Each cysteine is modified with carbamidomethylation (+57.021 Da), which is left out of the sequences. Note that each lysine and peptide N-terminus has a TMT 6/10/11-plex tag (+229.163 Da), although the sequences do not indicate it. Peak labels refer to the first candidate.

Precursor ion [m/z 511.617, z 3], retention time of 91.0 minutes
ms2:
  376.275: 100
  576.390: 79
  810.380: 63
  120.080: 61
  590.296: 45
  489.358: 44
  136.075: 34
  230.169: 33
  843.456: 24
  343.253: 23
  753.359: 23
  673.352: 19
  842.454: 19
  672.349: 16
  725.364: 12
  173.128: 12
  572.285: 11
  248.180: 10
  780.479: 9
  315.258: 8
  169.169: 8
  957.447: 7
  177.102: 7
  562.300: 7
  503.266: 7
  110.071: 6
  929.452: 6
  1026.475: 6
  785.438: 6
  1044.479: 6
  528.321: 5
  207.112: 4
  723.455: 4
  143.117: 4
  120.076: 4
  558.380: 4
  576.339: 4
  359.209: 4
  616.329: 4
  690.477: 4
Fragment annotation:
376.275: y1+
489.358: y2+
576.390: y3+
723.455: y4+
780.479: y5+
359.209: b1+
503.266: b3+
590.296: b4+
753.359: b5+
810.380: b6+
957.447: b7+
1044.479: b8+
558.380: y3-H2O+
572.285: b4-H2O+
1026.475: b8-H2O+
562.300: a4+
725.364: a5+
929.452: a7+
120.080: F immonium
136.075: Y immonium
230.169: tag ion
Peptide: EGSSYGFSLK (confidence 99%)
Modifications: only the fixed ones | Molecular formula: C64[13C]8H111N13[15N]2O21 | Explained intensity: 75% | Cleavages seen: 8 of 9 | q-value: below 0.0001 | Species: Felis catus | Observed mass: 1531.829 Da | Order not fixed by the main ion series: G2-S3

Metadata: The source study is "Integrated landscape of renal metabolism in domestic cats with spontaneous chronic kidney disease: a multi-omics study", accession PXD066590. Organism of origin: Felis catus. The digesting enzyme was trypsin. Which instrument? Orbitrap Fusion Lumos.